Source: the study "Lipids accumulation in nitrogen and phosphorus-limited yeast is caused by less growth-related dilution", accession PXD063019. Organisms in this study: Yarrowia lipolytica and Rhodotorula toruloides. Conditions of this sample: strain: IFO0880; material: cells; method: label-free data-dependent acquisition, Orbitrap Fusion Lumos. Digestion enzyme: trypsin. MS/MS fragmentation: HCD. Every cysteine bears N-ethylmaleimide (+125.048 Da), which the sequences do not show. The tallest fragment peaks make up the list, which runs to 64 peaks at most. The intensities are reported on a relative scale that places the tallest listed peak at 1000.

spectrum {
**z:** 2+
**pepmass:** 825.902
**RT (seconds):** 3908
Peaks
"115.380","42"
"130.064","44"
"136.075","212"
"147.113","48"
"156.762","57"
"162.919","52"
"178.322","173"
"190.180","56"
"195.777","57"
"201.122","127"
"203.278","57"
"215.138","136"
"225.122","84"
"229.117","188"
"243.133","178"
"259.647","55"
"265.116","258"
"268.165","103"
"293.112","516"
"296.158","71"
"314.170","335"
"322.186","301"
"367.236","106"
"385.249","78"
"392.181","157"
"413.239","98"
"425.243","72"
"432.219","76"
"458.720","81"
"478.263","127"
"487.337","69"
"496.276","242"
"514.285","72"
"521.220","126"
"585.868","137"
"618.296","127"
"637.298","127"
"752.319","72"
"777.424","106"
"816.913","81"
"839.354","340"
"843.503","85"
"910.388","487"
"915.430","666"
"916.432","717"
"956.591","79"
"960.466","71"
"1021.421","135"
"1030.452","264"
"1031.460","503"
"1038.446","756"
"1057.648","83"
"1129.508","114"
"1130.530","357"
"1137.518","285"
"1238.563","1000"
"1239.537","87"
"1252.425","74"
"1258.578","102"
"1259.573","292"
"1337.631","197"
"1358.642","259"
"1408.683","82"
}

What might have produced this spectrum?
ELAVTVQASDEADFR
ID confidence: 0.99

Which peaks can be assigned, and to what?
y2	322.19
y5	637.30
y6	752.32
y7	839.35
y8	910.39
y9	1038.45
y10	1137.52
y11	1238.56
y12	1337.63
b2	243.13
b3	314.17
b4	413.24
b5	514.29
y9-NH3	1021.42
b2-H2O	225.12
b3-H2O	296.16
b5-H2O	496.28
a2	215.14
int(VT)	201.12
Likely also present: YEVEVDPAEWEAGR/2 at m/z 825.37, with b2 293.11, b3 392.18, y4 432.22, b4 521.22, y5 618.30, y8 915.43, y9 1030.45